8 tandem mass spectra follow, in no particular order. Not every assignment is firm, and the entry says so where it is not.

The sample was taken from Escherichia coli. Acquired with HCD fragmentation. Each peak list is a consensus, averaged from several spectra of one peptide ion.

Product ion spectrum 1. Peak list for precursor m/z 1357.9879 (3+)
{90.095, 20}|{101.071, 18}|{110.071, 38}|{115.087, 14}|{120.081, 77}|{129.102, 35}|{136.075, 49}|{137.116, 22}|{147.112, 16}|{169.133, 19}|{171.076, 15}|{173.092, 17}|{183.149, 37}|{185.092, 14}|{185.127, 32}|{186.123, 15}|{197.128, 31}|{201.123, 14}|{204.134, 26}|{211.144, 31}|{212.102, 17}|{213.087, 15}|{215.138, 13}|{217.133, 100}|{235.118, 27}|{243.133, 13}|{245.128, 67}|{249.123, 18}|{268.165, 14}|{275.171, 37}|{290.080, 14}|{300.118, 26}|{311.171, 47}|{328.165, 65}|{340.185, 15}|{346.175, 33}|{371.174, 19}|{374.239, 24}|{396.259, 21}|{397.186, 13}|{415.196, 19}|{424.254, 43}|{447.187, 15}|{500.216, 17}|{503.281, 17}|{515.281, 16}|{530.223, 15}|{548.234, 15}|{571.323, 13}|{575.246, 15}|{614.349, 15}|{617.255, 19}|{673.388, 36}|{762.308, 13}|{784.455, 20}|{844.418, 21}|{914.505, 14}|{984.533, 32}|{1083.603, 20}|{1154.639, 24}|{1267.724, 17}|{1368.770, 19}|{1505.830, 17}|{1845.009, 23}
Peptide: SDPFTSPLC(cam)EFDN(deam)VLLTPHIGGSTQEAQENIGLEVAGK
Posterior probability: 0.55
Competing matches: SDPFTSPLC(cam)EFDNVLLTPHIGGSTQEAQEN(deam)IGLEVAGK (prob. 0.35)
Same sequence; the site is what is uncertain.
Protein's organism: Escherichia coli
Labelled peaks, taking the likeliest candidate: 101.071 Q immonium | 110.071 H immonium | 120.081 F immonium | 129.102 y1-H2O | 147.112 y1 | 186.123 y2-H2O | 204.134 y2 | 275.171 y3 | 300.118 b3 | 328.165 internal PFT-H2O | 346.175 internal PFT | 371.174 internal PLC(cam) | 374.239 y4 | 447.187 b4 | 500.216 internal PLC(cam)E | 503.281 y5 | 515.281 y10^2 | 530.223 b5-H2O | 548.234 b5 | 617.255 b6-H2O | 673.388 y7 | 762.308 internal PLC(cam)EFD

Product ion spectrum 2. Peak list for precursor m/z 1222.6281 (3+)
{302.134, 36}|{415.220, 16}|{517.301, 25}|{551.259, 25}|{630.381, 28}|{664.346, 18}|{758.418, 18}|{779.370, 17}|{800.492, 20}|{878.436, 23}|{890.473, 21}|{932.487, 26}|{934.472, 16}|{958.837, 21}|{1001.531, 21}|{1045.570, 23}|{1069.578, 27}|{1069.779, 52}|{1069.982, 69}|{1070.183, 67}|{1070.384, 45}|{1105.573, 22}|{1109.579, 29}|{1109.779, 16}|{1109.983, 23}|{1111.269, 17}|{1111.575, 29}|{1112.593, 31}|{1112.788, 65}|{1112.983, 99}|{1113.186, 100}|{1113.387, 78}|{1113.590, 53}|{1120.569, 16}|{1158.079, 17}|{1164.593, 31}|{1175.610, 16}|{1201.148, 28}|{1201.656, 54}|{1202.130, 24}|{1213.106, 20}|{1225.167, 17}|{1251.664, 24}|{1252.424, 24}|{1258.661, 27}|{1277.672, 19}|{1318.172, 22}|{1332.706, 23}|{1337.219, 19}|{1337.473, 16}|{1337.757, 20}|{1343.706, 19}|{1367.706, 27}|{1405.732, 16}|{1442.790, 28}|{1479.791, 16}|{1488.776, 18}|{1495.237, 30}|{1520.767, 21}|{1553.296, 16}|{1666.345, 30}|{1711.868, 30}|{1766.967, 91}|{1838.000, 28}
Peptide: SDVLFN(deam)FNKATLKPEGQAALDQLYSQLSNLDPK
Posterior probability: 0.45
Competing matches: SDVLFNFN(deam)KATLKPEGQAALDQLYSQLSNLDPK (prob. 0.45)
Same sequence; the site is what is uncertain.
Protein's organism: Escherichia coli
Labelled peaks, taking the likeliest candidate: 302.134 b3 | 415.220 b4 | 1001.531 y9 | 1164.593 y10 | 1251.664 b23^2 | 1277.672 y11 | 1367.706 b25-H2O^2 | 1405.732 y12 | 1479.791 b13 | 1488.776 b27-NH3^2 | 1520.767 y13 | 1711.868 b31^2

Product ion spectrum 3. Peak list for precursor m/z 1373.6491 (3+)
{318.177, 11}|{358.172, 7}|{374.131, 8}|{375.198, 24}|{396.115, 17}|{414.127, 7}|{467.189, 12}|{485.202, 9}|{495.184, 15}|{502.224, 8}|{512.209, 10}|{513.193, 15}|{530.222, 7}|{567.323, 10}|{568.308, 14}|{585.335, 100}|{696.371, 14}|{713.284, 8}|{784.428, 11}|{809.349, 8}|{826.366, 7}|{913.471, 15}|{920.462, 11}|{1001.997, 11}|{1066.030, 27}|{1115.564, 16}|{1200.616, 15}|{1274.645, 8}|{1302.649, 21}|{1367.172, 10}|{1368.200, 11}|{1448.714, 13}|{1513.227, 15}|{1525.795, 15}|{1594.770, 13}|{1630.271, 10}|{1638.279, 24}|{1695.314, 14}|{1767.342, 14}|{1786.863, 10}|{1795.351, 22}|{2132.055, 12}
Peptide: SNGDGVGGSISYEYEGFGIVGAYGAADRTNLQEAQPLGNGK
Posterior probability: 0.90
Competing matches: none in contention
Modifications: none | Protein's organism: Escherichia coli
Labelled peaks: 318.177 y3 | 358.172 y4-NH3 | 374.131 b4 | 375.198 y4 | 414.127 b5-NH3 | 502.224 a6 | 512.209 b6-H2O | 513.193 b6-NH3 | 530.222 b6 | 568.308 y6-NH3 | 585.335 y6 | 696.371 y7-NH3 | 713.284 b9-H2O | 784.428 y8 | 826.366 b10-H2O | 913.471 y9 | 920.462 y18^2 | 1001.997 y19^2 | 1066.030 y21^2 | 1115.564 y22^2 | 1200.616 y24^2 | 1302.649 y26^2 | 1367.172 y27^2 | 1448.714 y28^2 | 1513.227 y29^2 | 1525.795 y14 | 1594.770 y30^2 | 1638.279 y31^2 | 1786.863 y35-NH3^2 | 1795.351 y35^2

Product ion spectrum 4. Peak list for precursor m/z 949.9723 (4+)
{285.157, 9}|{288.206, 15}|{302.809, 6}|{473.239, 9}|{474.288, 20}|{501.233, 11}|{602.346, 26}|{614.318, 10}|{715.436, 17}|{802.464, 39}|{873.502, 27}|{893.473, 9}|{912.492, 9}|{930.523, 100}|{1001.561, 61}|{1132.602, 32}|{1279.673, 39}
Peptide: SENGLLTTIAC(cam)GPTGEVNYALEGAVFMAGASIQWLR
Posterior probability: 0.90
Competing matches: none in contention
Modifications: carbamidomethylation on C11 | Protein's organism: Escherichia coli
Labelled peaks: 285.157 internal NGL | 288.206 y2 | 473.239 a5 | 474.288 y3 | 501.233 b5 | 602.346 y4 | 614.318 b6 | 715.436 y5 | 802.464 y6 | 873.502 y7 | 930.523 y8 | 1001.561 y9 | 1132.602 y10 | 1279.673 y11

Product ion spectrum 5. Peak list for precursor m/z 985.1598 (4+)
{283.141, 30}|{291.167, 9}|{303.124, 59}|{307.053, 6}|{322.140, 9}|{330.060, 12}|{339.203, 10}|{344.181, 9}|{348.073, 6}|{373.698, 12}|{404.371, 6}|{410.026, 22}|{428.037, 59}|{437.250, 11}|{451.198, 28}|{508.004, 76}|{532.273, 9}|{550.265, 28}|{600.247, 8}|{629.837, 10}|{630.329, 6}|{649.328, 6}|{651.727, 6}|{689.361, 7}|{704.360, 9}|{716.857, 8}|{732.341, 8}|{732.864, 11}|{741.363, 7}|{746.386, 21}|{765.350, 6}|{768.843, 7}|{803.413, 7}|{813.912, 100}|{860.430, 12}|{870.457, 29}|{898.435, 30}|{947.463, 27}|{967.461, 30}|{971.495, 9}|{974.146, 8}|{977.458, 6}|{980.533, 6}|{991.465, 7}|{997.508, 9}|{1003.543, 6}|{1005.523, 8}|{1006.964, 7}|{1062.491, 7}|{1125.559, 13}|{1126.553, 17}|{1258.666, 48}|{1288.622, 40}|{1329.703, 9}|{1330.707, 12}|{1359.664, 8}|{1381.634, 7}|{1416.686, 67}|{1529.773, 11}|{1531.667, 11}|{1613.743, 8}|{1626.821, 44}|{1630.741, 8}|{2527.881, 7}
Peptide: SAYPGQITSNM(ox)FC(cam)AGY(ph)LEGGKDSC(cam)QGDSGGPVVC(cam)SGK
Posterior probability: 0.35
Competing matches: SAYPGQIT(ph)SNM(ox)FC(cam)AGYLEGGKDSC(cam)QGDSGGPVVC(cam)SGK (prob. 0.20); SAYPGQITS(ph)NM(ox)FC(cam)AGYLEGGKDSC(cam)QGDSGGPVVC(cam)SGK (prob. 0.20); SAYPGQITSNM(ox)FC(cam)AGYLEGGKDS(ph)C(cam)QGDSGGPVVC(cam)SGK (prob. 0.10)
Same sequence; the site is what is uncertain.
Labelled peaks, taking the likeliest candidate: 291.167 y3 | 322.140 b3 | 373.698 y7^2 | 451.198 y4 | 550.265 y5 | 746.386 y7 | 803.413 y8 | 860.430 y9 | 947.463 y10 | 1062.491 y11

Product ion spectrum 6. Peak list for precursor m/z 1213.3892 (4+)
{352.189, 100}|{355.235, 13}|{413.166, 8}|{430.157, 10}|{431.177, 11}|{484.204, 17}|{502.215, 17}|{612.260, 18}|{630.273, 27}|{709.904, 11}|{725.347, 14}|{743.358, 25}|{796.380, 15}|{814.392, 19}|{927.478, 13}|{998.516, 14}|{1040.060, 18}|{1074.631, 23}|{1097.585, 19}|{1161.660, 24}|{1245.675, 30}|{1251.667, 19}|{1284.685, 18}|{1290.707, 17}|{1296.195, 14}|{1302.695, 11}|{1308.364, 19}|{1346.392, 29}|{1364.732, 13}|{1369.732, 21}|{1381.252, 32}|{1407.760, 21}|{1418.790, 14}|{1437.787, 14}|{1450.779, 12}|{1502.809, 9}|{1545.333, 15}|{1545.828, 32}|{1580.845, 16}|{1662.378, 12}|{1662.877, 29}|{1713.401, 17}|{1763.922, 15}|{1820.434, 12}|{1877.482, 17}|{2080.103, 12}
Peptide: SLDDAQIALAVIN(deam)TTYASQIGLTPAKDGIFVEDKESPYVNLIVTR
Posterior probability: 0.99
Competing matches: none in contention
Modifications: deamidation on N13 | Protein's organism: Escherichia coli
Labelled peaks: 355.235 internal ALAV | 413.166 b4-H2O | 430.157 internal DDAQ | 431.177 b4 | 484.204 b5-H2O | 502.215 b5 | 612.260 b6-H2O | 630.273 b6 | 709.904 y12^2 | 725.347 b7-H2O | 743.358 b7 | 796.380 b8-H2O | 814.392 b8 | 927.478 b9 | 998.516 b10 | 1040.060 y18^2 | 1074.631 y9 | 1097.585 b11 | 1161.660 y10 | 1245.675 y22^2 | 1290.707 y11 | 1296.195 y23^2 | 1381.252 y25^2 | 1407.760 y39^3 | 1418.790 y12 | 1437.787 y26^2 | 1580.845 y29^2 | 1662.378 y30^2 | 1662.877 y14 | 1877.482 y34^2

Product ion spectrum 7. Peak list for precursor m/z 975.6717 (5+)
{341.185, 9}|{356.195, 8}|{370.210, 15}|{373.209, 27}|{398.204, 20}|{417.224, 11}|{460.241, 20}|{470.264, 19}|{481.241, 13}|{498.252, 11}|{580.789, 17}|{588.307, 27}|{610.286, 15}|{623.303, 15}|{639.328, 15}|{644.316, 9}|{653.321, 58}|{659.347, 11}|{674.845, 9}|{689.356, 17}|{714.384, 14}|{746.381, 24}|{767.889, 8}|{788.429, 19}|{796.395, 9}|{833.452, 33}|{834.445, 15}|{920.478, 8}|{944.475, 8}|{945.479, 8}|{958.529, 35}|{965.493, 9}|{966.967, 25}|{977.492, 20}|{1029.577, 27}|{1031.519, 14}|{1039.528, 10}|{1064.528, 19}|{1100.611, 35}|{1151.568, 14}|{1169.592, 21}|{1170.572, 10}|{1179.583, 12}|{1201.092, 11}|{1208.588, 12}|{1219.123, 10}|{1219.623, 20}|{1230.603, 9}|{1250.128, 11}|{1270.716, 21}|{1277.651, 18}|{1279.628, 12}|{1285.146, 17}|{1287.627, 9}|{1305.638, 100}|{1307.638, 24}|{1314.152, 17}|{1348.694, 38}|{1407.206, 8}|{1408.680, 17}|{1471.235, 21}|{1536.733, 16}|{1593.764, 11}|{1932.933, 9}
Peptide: RISNSTSPTSFVAWGGGAGTTHLN(deam)VQWQPSGGVTEPGSSGSPIYSPEK
Posterior probability: 0.85
Competing matches: none in contention
Modifications: deamidation on N24
Labelled peaks: 373.209 y3 | 398.204 internal PSGGV | 417.224 y7^2 | 460.241 y4 | 580.789 b11-H2O^2 | 623.303 y5 | 639.328 b12^2 | 644.316 y13-H2O^2 | 653.321 y13^2 | 659.347 b6 | 674.845 b13^2 | 746.381 b7 | 767.889 b14^2 | 796.395 b15^2 | 833.452 y7 | 834.445 y7+i | 920.478 y8 | 944.475 b9 | 945.479 b9+i | 966.967 y20^2 | 977.492 y9 | 1031.519 b10 | 1064.528 y10 | 1151.568 y11 | 1201.092 b24^2 | 1208.588 y12 | 1277.651 b12 | 1287.627 y13-H2O | 1305.638 y13 | 1348.694 b13 | 1932.933 y20

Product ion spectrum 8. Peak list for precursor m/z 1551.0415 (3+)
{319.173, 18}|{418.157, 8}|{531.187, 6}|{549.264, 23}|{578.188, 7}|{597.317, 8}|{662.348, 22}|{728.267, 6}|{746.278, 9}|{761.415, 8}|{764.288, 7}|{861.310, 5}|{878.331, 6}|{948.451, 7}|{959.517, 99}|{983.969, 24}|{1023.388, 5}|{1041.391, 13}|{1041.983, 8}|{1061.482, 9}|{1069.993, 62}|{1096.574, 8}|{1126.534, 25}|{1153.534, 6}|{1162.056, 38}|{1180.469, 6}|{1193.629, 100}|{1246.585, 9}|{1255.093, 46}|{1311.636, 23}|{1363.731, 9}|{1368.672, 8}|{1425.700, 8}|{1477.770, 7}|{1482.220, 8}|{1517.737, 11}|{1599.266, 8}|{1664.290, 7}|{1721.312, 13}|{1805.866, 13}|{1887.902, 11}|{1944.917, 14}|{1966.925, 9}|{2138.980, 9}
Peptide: SQSDC(cam)SVNYGLNEYANNIIWAIGDAC(cam)EENGLPHPTVITESGR
Posterior probability: 0.99
Competing matches: none in contention
Modifications: carbamidomethylation on C5 and carbamidomethylation on C26 | Protein's organism: Escherichia coli
Labelled peaks: 319.173 y3 | 418.157 b4 | 549.264 y5 | 578.188 b5 | 597.317 y11^2 | 662.348 y6 | 746.278 b7-H2O | 761.415 y7 | 764.288 b7 | 861.310 b8-NH3 | 878.331 b8 | 948.451 y17^2 | 959.517 y9 | 983.969 y18^2 | 1023.388 b9-H2O | 1041.391 b9 | 1061.482 y20-NH3^2 | 1069.993 y20^2 | 1096.574 y10 | 1126.534 y21^2 | 1153.534 y22-NH3^2 | 1162.056 y22^2 | 1193.629 y11 | 1246.585 y23-NH3^2 | 1255.093 y23^2 | 1311.636 y24^2 | 1363.731 y13 | 1477.770 y14 | 1482.220 y27^2 | 1517.737 y28^2 | 1599.266 y29^2 | 1805.866 y33^2 | 1966.925 y18 | 2138.980 y20